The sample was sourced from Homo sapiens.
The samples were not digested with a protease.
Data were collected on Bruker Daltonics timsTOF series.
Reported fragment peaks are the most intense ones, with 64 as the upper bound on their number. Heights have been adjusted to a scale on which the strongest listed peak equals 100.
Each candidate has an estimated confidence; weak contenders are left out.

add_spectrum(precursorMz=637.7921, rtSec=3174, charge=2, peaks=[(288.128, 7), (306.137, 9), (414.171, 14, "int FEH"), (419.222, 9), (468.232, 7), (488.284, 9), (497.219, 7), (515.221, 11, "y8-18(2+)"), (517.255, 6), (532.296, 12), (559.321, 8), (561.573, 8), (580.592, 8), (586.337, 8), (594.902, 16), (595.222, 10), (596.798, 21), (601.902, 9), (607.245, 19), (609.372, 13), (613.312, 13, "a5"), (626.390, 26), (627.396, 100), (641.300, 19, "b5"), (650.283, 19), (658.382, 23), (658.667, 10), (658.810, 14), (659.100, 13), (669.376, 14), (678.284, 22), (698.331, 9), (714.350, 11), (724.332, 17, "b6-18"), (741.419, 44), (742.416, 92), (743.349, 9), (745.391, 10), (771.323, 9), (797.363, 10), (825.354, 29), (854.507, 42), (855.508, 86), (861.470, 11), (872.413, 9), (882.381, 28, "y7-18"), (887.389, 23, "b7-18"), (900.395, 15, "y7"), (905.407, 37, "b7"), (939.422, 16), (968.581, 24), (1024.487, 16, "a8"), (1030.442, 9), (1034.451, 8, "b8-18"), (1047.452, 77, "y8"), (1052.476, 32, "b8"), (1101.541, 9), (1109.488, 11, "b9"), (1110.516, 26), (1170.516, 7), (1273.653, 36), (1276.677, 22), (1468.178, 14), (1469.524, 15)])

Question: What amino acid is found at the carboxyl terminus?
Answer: The residue is phenylalanine (F).

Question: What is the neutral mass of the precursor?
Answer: Mass (neutral) 1273.570 Da, computed as (m/z − 1.00728) × 2.

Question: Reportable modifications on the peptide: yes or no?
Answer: Nope.

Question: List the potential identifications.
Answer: NIFEHTYFGF (99%)

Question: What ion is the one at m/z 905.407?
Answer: m/z 905.407 is b7: the first 7 residues (NIFEHTY), charge 1+.